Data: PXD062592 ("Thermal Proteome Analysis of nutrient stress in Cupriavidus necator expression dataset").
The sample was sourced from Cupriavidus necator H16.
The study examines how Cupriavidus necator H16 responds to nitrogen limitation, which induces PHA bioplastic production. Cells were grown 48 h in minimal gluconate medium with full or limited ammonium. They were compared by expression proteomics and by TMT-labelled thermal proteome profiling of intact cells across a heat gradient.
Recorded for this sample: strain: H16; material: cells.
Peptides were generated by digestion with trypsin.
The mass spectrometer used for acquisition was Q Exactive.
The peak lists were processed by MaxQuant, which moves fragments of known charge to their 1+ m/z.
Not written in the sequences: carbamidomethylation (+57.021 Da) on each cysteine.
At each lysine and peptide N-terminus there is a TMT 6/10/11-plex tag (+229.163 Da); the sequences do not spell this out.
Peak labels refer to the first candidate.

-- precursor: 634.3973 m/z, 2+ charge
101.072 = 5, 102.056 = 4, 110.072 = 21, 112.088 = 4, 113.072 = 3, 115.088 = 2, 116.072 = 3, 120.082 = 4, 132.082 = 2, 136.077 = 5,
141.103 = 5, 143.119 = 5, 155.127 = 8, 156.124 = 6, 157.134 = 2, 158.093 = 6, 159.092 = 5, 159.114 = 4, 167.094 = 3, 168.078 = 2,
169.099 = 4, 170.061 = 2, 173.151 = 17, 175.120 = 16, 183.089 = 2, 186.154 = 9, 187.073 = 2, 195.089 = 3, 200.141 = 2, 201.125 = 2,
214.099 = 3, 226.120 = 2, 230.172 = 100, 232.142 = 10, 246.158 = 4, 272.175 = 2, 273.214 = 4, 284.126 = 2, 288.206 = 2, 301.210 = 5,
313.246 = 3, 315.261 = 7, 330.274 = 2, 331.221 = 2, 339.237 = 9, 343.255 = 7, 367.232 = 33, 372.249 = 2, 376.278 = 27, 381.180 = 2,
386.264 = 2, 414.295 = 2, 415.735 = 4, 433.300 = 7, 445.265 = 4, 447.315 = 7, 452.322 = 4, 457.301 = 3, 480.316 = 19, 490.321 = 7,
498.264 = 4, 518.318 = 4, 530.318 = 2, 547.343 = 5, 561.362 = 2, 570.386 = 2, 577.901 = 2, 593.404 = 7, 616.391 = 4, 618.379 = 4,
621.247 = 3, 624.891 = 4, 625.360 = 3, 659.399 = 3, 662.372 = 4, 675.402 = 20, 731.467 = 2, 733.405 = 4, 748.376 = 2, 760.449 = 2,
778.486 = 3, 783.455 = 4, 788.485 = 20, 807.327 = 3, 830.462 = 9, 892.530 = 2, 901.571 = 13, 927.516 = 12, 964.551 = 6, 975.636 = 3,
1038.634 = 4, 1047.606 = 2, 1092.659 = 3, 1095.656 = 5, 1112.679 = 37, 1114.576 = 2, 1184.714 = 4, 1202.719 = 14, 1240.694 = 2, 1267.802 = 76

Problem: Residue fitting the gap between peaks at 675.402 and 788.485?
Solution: The gap comes to 113.083. The residue that fits is leucine or isoleucine (L/I), residue mass 113.084.

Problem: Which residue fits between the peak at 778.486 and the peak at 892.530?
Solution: That is a gap of 114.044, so it matches asparagine (N) (residue mass 114.043).

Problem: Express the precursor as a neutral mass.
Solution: 1266.780 Da. Working: subtract the proton mass 1.00728 from the m/z, then multiply by 2.

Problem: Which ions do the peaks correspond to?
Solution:
  101.072 imm Q
  110.072 imm H
  230.172 whole tag
  339.237 a1+
  367.232 b1+
  376.278 y1+
  452.322 a2+
  480.316 b2+
  490.321 y2+
  593.404 b3+
  618.379 y3+
  675.402 y4+
  778.486 b5+
  788.485 y5+
  892.530 b6+
  901.571 y6+
  1267.802 parent+

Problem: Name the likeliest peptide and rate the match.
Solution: HIIGQNK
How sure: 99%